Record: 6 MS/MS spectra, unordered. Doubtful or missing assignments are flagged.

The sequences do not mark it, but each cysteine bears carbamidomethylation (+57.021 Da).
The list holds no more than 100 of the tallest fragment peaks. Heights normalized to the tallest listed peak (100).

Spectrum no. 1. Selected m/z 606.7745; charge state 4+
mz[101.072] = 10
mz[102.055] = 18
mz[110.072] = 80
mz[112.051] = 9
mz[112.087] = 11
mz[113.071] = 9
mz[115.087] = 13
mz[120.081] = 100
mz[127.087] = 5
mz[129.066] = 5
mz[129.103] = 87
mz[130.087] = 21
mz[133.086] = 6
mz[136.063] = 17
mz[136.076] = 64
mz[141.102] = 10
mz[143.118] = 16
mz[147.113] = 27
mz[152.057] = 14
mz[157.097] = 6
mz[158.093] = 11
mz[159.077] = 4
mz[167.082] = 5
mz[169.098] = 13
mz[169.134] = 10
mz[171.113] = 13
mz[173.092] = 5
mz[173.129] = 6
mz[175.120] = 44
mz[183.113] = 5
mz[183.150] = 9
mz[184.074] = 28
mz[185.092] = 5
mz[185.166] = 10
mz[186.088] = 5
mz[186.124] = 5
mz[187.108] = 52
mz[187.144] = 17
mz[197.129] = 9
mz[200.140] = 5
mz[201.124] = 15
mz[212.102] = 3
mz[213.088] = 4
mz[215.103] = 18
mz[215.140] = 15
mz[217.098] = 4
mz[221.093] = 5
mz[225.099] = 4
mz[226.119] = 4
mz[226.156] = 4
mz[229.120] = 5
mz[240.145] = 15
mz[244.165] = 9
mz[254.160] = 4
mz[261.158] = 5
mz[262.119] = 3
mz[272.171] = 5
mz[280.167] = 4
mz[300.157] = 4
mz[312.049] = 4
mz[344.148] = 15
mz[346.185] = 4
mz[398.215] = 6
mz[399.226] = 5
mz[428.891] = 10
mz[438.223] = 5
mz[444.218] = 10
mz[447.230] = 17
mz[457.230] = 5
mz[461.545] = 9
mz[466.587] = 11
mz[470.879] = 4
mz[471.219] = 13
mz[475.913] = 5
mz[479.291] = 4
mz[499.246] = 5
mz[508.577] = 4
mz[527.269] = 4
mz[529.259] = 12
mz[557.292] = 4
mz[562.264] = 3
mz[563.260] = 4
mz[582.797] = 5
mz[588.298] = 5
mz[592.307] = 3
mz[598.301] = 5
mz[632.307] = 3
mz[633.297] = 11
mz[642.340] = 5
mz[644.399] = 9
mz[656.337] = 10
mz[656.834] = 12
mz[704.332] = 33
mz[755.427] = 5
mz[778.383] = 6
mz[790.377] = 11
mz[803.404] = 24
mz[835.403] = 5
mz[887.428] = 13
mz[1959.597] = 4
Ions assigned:
m/z 175.12: y1 +R
m/z 447.23: y4 +GQS
m/z 562.26: y5 +D
m/z 633.30: y6 +A
m/z 704.33: y7 +A
m/z 803.40: y8 +V
m/z 527.27: y10++ +HL
m/z 254.16: b2 +RP
m/z 158.09: y1-NH3
m/z 479.29: b4-H3PO4
m/z 240.15: b4-H3PO4++
m/z 346.19: b6-H3PO4++
m/z 529.26: b9-H3PO4++
m/z 101.07: Imm-Q
m/z 102.06: Imm-E
m/z 110.07: Imm-H
m/z 112.09: Imm-R-NH3
Possible peptides:
- RPRS[+79.9663]PDAKS[+79.9663]ESHLVAADGQSR, highly likely
- RPRS[+79.9663]PDAKSES[+79.9663]HLVAADGQSR, less likely
Same sequence; the site is what is uncertain.
Calculated mass: 2423.0744 Da
Neutral mass: 2423.069 Da
Order not fixed by the main ion series: R1-P2, R3-S11, H12-L13, G18-S20

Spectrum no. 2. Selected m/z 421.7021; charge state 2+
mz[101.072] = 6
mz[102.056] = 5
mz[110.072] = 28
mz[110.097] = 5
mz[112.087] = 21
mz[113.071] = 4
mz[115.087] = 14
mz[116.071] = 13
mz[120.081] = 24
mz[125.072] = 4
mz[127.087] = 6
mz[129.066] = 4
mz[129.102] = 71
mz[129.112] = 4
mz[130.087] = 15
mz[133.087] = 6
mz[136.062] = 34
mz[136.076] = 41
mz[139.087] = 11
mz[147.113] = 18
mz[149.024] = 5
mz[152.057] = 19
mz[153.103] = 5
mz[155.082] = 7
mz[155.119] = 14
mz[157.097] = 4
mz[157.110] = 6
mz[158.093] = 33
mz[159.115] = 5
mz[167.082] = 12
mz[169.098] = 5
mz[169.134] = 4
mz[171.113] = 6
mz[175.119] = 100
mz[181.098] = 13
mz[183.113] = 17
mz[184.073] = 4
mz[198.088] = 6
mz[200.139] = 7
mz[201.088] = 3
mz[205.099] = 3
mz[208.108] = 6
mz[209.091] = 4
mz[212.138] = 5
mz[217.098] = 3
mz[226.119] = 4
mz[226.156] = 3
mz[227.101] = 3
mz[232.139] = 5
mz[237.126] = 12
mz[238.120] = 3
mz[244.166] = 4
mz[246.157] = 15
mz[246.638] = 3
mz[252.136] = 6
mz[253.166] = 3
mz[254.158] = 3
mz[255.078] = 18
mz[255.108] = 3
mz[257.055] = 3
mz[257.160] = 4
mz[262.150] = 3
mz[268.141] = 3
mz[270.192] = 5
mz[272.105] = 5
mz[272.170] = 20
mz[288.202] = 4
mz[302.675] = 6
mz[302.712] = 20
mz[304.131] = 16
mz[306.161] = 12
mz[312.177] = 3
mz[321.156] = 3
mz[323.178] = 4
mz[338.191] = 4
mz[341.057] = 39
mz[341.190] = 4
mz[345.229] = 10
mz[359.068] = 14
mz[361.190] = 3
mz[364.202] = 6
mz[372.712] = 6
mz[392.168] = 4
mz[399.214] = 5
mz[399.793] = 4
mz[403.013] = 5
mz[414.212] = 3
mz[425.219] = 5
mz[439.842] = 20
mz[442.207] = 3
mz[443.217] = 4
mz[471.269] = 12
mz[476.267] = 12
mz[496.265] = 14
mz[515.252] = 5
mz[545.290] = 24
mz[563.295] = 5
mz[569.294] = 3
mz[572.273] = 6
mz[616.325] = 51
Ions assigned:
m/z 175.12: y1 +R
m/z 345.23: y3 +AV
m/z 476.27: y4 +M
m/z 200.14: b2 +KA
m/z 157.11: y1-H2O
m/z 158.09: y1-NH3
m/z 257.16: y2-NH3
m/z 545.29: y5-H3PO4
m/z 616.33: y6-H3PO4
m/z 183.11: b2-NH3
m/z 372.71: prec-H3PO4++
m/z 112.09: Imm-R-NH3
m/z 129.11: Imm-R
Possible peptides:
- KAS[+79.9663]MAVR, almost certain
Calculated mass: 841.3881 Da
Neutral mass: 841.390 Da
Order not fixed by the main ion series: K1-A2, A5-V6

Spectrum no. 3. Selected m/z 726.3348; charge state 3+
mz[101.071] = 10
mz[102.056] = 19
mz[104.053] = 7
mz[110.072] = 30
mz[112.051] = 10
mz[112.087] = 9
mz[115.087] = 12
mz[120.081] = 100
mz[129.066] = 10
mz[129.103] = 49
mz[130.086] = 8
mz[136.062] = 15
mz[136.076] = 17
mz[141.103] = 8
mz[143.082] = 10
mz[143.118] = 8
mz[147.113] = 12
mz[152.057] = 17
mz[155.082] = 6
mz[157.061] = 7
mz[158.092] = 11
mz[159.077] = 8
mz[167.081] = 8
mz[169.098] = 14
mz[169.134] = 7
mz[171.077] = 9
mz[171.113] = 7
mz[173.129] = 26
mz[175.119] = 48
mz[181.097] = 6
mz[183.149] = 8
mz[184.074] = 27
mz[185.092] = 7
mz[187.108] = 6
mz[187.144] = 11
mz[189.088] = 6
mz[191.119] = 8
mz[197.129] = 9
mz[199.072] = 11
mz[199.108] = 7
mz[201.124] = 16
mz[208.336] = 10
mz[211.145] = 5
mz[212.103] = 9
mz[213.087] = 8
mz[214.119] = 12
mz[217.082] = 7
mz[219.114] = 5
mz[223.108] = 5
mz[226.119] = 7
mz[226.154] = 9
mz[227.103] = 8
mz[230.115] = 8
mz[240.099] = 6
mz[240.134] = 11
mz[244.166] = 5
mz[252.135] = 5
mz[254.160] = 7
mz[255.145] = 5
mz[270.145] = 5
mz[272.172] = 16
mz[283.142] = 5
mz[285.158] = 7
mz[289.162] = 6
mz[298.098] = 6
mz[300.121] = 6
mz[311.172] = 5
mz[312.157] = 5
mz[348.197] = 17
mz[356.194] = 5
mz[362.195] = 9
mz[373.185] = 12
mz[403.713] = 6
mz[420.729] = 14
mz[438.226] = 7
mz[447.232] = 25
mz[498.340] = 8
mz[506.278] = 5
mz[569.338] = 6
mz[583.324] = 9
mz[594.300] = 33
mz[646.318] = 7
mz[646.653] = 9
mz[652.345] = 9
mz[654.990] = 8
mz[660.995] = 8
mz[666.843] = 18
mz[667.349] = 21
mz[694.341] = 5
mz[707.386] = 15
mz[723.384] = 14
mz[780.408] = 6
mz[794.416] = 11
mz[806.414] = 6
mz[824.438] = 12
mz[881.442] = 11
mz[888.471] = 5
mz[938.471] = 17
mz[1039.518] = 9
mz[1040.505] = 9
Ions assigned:
m/z 175.12: y1 +R
m/z 447.23: y4 +SNA
m/z 594.30: y5 +F
m/z 707.39: y6 +L
m/z 794.42: y7 +S
m/z 881.44: y8 +S
m/z 938.47: y9 +G
m/z 1039.52: y10 +T
m/z 373.19: b3 +RDT
m/z 583.32: b5 +PL
m/z 158.09: y1-NH3
m/z 652.35: b6-H3PO4
m/z 723.38: b7-H3PO4
m/z 362.20: b7-H3PO4++
m/z 1040.51: b10-H3PO4
m/z 102.06: Imm-E
m/z 112.09: Imm-R-NH3
m/z 120.08: Imm-F
Possible peptides:
- RDTPLS[+79.9663]ATSETGSSLFSNAR, highly likely
Calculated mass: 2175.9798 Da
Neutral mass: 2175.983 Da
Order not fixed by the main ion series: R1-T3, P4-L5, S6-E10, S17-A19

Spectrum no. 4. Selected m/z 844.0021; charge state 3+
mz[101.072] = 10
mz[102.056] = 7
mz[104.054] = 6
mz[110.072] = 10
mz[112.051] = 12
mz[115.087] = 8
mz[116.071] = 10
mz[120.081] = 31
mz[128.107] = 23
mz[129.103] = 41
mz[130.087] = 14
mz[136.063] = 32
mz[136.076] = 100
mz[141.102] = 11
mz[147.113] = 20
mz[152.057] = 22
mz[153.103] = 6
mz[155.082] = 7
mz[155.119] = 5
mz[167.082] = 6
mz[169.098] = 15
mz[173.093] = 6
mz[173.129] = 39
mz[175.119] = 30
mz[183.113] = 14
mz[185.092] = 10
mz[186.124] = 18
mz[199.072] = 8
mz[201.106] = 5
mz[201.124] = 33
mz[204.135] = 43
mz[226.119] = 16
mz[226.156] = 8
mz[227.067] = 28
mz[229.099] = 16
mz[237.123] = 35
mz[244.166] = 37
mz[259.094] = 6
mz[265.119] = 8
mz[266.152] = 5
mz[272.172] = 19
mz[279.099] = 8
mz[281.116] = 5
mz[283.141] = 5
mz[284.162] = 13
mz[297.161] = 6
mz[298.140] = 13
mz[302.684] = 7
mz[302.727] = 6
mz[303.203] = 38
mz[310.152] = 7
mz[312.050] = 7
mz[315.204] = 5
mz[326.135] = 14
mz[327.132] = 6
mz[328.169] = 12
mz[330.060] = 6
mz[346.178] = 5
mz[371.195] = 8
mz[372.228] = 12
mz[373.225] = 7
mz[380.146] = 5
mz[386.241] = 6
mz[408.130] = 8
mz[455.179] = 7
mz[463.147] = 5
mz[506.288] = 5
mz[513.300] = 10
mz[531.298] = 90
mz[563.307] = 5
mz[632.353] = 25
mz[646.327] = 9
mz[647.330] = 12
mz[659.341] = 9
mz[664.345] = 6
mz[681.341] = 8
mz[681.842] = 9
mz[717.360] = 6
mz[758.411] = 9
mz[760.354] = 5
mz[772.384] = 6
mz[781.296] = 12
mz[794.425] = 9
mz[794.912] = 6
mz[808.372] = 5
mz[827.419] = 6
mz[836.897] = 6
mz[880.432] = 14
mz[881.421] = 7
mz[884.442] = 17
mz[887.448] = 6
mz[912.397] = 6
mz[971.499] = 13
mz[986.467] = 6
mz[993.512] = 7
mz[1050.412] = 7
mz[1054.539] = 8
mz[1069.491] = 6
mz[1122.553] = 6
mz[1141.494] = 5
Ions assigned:
m/z 147.11: y1 +K
m/z 204.14: y2 +G
m/z 303.20: y3 +V
m/z 531.30: y5 +PM
m/z 266.15: y5++
m/z 646.33: y6 +D
m/z 717.36: y7 +A
m/z 880.43: y8 +Y
m/z 993.51: y9 +I
m/z 1122.55: y10 +E
m/z 201.12: b2 +VT
m/z 129.10: y1-H2O
m/z 130.09: y1-NH3
m/z 186.12: y2-H2O
m/z 183.11: b2-H2O
m/z 346.18: b3-H2O
m/z 173.13: a2
m/z 328.17: internal PMV
m/z 380.15: internal TYD
m/z 102.06: Imm-E
m/z 104.05: Imm-M
m/z 110.07: Imm-H
m/z 136.08: Imm-Y
Possible peptides:
- VTYDSDGAT[+79.9663]GS[+79.9663]GHEIYADPMVGK, less likely
- VTYDS[+79.9663]DGATGS[+79.9663]GHEIYADPMVGK, less likely
- VTYDS[+79.9663]DGAT[+79.9663]GSGHEIYADPMVGK, less likely
Same sequence; the site is what is uncertain.
Neutral mass: 2528.984 Da

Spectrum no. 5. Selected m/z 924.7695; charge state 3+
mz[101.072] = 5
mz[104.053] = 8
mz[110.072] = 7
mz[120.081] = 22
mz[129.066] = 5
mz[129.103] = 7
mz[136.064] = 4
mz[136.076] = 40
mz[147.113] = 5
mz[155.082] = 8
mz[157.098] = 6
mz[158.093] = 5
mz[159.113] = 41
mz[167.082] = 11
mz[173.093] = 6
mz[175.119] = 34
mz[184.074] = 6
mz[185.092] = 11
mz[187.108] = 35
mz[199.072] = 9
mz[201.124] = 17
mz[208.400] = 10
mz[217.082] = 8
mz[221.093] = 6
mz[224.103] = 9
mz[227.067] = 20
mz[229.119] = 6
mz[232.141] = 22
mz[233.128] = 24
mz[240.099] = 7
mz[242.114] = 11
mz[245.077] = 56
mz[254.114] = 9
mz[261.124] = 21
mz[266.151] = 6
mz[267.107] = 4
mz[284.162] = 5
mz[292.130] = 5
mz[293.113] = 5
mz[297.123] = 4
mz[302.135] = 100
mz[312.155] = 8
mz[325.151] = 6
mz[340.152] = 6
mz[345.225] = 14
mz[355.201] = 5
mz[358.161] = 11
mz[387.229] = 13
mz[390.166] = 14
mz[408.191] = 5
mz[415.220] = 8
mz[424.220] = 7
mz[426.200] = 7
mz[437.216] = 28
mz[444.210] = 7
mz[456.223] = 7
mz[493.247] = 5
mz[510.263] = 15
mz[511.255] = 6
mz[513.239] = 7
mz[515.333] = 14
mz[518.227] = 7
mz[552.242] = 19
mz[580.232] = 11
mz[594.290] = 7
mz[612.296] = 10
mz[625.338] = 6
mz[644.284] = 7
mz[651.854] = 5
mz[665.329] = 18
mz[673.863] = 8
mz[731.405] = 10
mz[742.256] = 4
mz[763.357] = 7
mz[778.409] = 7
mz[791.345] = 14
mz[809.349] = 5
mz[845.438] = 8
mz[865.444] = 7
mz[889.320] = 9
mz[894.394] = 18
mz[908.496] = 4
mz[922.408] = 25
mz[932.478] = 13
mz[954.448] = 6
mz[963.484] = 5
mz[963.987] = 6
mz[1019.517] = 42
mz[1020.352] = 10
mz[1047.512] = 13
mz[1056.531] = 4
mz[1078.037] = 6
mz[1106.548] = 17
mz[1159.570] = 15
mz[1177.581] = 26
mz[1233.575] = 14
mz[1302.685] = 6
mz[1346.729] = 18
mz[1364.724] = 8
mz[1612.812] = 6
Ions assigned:
m/z 175.12: y1 +R
m/z 437.22: y3 +FD
m/z 552.24: y4 +D
m/z 665.33: y5 +L
m/z 778.41: y6 +I
m/z 865.44: y7 +S
m/z 1019.52: y9 +PG
m/z 510.26: y9++
m/z 1106.55: y10 +S
m/z 1177.58: y11 +A
m/z 187.11: b2 +SV
m/z 302.14: b3 +D
m/z 415.22: b4 +L
m/z 158.09: y1-NH3
m/z 424.22: y7-H2O++
m/z 1159.57: y11-H2O
m/z 159.11: a2
m/z 224.10: internal SPG-H2O
m/z 242.11: internal SPG
m/z 266.15: internal PSV-H2O
m/z 284.16: internal PSV
m/z 355.20: internal PSVA
m/z 444.21: internal PSSAT
m/z 120.08: Imm-F
Possible peptides:
- SVDLPSSATSVTS[+79.9663]PSVASPGSILDFDR, less likely
- SVDLPS[+79.9663]SATSVTSPSVASPGSILDFDR, less likely
- SVDLPSS[+79.9663]ATSVTSPSVASPGSILDFDR, less likely
- SVDLPSSATSVTSPS[+79.9663]VASPGSILDFDR, less likely
Same sequence; the site is what is uncertain.
Neutral mass: 2771.287 Da

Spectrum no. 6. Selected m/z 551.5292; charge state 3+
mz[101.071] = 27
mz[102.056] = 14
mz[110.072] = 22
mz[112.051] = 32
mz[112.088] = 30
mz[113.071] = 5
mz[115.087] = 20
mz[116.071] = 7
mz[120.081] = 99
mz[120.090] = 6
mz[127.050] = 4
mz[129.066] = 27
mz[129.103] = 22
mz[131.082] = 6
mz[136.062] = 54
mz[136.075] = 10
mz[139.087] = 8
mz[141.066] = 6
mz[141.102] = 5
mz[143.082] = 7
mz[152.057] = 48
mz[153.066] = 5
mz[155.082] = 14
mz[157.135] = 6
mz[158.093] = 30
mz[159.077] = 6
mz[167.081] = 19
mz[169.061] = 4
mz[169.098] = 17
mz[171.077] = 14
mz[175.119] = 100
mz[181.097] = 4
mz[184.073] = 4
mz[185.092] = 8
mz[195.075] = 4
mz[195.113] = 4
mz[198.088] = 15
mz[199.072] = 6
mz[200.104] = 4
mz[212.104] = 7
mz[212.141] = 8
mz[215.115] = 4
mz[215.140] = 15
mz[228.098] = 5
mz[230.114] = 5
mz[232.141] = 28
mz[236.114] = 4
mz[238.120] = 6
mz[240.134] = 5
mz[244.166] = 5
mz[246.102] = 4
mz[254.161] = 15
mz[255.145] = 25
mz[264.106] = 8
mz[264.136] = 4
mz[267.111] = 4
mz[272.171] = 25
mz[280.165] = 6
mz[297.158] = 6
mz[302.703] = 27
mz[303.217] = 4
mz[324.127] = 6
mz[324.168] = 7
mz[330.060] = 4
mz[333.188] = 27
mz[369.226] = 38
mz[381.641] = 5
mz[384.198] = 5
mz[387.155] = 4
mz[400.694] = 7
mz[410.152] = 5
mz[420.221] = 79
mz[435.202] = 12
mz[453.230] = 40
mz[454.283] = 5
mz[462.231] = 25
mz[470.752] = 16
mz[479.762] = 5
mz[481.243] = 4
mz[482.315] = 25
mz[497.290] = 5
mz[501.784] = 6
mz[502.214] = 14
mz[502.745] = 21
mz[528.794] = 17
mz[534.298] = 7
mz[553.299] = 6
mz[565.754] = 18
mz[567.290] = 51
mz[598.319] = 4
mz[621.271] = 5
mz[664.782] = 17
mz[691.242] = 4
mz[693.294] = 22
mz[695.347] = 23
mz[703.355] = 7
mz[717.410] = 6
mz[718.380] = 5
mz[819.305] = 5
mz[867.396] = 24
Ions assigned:
m/z 175.12: y1 +R
m/z 232.14: y2 +G
m/z 333.19: y3 +T
m/z 420.22: y4 +S
m/z 567.29: y5 +F
m/z 695.35: y7 +GA
m/z 867.40: y9 +GD
m/z 129.07: b2 +AG
m/z 158.09: y1-NH3
m/z 215.12: y2-NH3
m/z 565.75: y12-H3PO4++
m/z 198.09: b3-H3PO4
m/z 101.07: a2
m/z 102.06: Imm-E
m/z 110.07: Imm-H
m/z 112.09: Imm-R-NH3
m/z 120.08: Imm-F
Possible peptides:
- AGS[+79.9663]EGS[+79.9663]HGDGAFSTGR, almost certain
Calculated mass: 1651.5665 Da
Neutral mass: 1651.566 Da
Order not fixed by the main ion series: A1-G2, S3-H7, G8-D9, G10-A11

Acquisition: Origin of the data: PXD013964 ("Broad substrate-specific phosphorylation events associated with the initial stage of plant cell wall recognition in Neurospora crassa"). The biological source of the sample is Neurospora crassa. Conditions of this sample: strain: FGSC 2489; genotype: wild type; medium: Vogel's salts, pre-grown on 2% sucrose; treatment: D-xylose; dose: 2 mM; time: 2 minute; extract: IMAC phosphopeptide enrichment. enzyme=trypsin. Data were collected on Q Exactive.